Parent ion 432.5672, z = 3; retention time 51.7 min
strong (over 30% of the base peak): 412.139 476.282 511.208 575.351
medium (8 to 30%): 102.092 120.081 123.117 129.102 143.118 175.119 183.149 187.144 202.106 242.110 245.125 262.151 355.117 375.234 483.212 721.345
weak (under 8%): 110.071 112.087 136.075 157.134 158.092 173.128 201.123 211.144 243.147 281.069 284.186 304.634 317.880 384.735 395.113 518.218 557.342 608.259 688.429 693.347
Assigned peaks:
175.119 → y1
262.151 → y2
375.234 → y3
476.282 → y4
575.351 → y5
688.429 → y6
355.117 → b2
412.139 → b3
511.208 → b4
608.259 → b5
304.634 → b5++
721.345 → b6
158.092 → y1-NH3
245.125 → y2-NH3
557.342 → y5-H2O
384.735 → y7-NH3++
483.212 → a4
693.347 → a6
173.128 → internal VT-CO
183.149 → internal PL-CO
201.123 → internal VT
211.144 → internal PL
110.071 → imm. H
112.087 → imm. R-NH3
Call: [Carbamidomethyl]-C[Carbamidomethyl]HGVPLVTISR
Est. probability: 0.60
Next best: C[Carbamidomethyl]H[Carbamidomethyl]GVPLVTISR, 0.10; none of these, 0.30
Neutral mass: 1294.680 Da

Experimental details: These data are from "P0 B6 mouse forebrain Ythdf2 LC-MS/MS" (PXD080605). The origin of the sample is Mus musculus. Sample conditions: strain: C57BL/6; material: forebrain; time: postnatal day 0; genotype: wild type; treatment: Ythdf2 antibody pull-down; extract: co-immunoprecipitation, in-gel digest. The proteins were cleaved with trypsin. Tandem mass spectra were obtained on Q Exactive Plus by means of HCD fragmentation.